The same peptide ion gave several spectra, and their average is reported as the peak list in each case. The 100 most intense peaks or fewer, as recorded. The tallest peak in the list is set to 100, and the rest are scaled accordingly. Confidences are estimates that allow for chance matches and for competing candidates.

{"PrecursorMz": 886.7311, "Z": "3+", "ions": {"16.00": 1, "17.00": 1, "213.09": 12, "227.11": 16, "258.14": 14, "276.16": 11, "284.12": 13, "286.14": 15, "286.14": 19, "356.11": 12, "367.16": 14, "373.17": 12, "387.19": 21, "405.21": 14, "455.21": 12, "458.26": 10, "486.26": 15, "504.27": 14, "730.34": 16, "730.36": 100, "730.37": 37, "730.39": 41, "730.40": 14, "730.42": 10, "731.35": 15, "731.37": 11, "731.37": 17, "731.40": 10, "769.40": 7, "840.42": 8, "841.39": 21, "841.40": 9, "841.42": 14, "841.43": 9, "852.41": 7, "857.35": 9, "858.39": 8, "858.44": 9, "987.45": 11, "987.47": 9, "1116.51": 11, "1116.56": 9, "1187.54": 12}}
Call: GLDLSPDATVEEDEAEEQPEVEEK
How sure: 90%
Formula: C110H172N26O50
Share of listed intensity explained: 52%
Bond coverage: 11 of 23
Residues whose order the peaks leave open: G1-D3, L4-S5, P6-A8, T9-E14, P19-E20, E23-K24
Annotated peaks: 730.36 y6, 841.39 y7-NH3, 387.19 y3-H2O, 286.14 b3, 486.26 b5, 504.27 y4, 258.14 a3, 405.21 y3, 284.12 internal PDA, 455.21 internal PEVE, 213.09 internal PD, 1187.54 y10, 276.16 y2, 1116.51 y9, 458.26 a5, 987.47 y8, 858.44 y7, 840.42 y7-H2O, 769.40 b8, 852.41 b9-H2O

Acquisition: The sample material stems from Zea mays. MS2 fragmentation method: CID.